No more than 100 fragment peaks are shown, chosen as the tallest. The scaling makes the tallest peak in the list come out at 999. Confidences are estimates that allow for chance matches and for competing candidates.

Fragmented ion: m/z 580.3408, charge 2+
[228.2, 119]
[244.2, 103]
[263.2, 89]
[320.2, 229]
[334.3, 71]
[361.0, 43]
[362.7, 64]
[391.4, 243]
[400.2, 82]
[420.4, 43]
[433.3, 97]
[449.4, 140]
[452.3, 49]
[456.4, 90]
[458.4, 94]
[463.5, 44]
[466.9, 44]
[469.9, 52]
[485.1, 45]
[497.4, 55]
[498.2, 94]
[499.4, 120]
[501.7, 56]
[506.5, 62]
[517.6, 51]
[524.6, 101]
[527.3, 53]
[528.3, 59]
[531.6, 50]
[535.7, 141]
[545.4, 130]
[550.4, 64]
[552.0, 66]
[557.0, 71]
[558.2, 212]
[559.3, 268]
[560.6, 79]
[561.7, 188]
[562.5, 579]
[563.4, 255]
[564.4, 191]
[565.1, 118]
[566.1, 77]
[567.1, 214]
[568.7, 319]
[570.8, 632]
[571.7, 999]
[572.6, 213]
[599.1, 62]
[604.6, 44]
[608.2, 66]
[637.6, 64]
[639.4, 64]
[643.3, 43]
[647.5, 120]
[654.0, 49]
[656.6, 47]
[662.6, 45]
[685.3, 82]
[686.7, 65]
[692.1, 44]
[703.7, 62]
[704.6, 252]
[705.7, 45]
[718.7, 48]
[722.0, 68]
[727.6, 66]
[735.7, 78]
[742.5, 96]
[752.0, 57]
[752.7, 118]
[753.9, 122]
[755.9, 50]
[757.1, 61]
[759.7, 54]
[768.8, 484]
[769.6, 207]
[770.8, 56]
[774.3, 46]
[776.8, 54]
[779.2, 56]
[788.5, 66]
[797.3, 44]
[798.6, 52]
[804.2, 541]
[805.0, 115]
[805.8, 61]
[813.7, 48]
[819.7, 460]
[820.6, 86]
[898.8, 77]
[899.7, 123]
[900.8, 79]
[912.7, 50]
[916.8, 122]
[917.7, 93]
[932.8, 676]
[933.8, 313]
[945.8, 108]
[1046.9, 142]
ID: INLDSLLFPK
Assignment confidence: 0.99
Modified residues: none
Formula: C55H90N12O15
Calculated mass: 1158.6649 Da
Precursor error: +1.9 ppm
Intensity explained: 30%
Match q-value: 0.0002
Peak labels: 228.2 b(2), 244.2 y(2), 391.4 y(3), 456.4 b(4), 571.7 parent-18^2+, 639.4 b(6)-17, 656.6 b(6), 704.6 y(6), 705.7 y(6) M+1, 752.7 b(7)-17, 819.7 y(7), 820.6 y(7) M+1, 899.7 b(8)-17, 900.8 b(8)-17 M+1, 916.8 b(8), 932.8 y(8), 933.8 y(8) M+1, 1046.9 y(9)

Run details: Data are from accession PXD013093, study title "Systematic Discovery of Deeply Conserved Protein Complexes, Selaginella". organism=Selaginella moellendorffii. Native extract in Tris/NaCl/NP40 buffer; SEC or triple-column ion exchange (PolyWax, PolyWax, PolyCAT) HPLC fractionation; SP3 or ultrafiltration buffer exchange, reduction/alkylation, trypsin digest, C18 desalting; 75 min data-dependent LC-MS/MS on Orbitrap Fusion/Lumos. Experimental condition: run type: fraction series; material: green tissue; extract: native protein extract, size exclusion chromatography; fraction: SEC fraction 05. Digestion protease: trypsin. Acquisition was done on Orbitrap Fusion Lumos. Fragments were measured at unit resolution, so match them within 0.5 m/z.